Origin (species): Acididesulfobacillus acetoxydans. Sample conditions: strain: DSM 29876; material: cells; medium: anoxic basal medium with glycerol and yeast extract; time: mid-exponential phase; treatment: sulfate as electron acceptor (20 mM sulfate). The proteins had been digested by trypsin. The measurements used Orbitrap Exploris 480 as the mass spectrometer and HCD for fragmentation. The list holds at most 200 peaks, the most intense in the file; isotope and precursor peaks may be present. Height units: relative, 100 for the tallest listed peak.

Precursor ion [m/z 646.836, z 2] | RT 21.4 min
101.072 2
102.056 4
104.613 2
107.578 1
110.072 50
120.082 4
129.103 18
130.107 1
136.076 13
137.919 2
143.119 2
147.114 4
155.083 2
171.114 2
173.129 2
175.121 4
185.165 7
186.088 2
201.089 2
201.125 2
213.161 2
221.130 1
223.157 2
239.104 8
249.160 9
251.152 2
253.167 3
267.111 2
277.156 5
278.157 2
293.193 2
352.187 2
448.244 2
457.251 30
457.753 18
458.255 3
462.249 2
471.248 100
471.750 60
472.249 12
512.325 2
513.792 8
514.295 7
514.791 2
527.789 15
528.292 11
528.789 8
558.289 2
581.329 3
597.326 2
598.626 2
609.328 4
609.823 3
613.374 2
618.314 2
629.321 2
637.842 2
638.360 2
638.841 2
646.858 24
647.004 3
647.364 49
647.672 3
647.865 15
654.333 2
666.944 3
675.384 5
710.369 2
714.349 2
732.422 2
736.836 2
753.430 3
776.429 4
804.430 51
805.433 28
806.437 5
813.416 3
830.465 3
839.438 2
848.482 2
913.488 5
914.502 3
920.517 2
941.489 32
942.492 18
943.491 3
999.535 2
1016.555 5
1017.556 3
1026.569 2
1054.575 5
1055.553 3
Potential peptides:
- LRELYEHIYG - high, 99%
PTMs: none; Chemical formula: C60H89N15O17; Theoretical neutral mass: 1291.6561 Da; From protein: L-erythro-3,5-diaminohexanoate dehydrogenase (DEACI_2072, A0A8S0XBM3); Location: 343-352; Organism: Acididesulfobacillus acetoxydans
Peaks accounted for:
471.248 b7++
471.750 b7++ 13C
804.430 b6
110.072 Imm-H
941.489 b7
805.433 b6 13C
942.492 b7 13C
527.789 b8++
136.076 Imm-Y
472.249 b7++ 13C2
528.292 b8++ 13C
249.160 LY-CO internal
239.104 y2
528.789 b8++ 13C2
675.384 b5
913.488 a7
806.437 b6 13C2
277.156 LY internal
1054.575 b8
102.056 Imm-E
609.328 b9++
943.491 b7 13C2
253.167 b2-NH3
637.842 p-H2O++
462.249 b7-H2O++
278.157 LY internal 13C
223.157 HI-CO internal
267.111 EH internal
512.325 b4
352.187 y3
251.152 HI internal